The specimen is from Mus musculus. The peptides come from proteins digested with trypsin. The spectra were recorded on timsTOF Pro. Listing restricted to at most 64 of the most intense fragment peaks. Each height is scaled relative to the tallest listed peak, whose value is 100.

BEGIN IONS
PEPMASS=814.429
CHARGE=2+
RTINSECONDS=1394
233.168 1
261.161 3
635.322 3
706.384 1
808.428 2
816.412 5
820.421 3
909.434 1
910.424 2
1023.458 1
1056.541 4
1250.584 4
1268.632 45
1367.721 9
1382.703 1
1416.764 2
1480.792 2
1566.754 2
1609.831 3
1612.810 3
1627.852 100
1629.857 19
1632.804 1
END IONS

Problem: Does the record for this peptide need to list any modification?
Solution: Negative.

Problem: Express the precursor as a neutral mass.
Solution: 1626.843 Da, where the mass equals 2 times (m/z − 1.00728).

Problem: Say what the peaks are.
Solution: y6 706.384 | y7 820.421 | y9 1056.541 | y11 1268.632 | y12 1367.721 | y13 1480.792 | b2 261.161 | b7 808.428 | b12 1382.703 | a2 233.168 | precursor 1627.852

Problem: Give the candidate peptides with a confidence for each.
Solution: FLVPDHVNMSELVK
How sure: very strong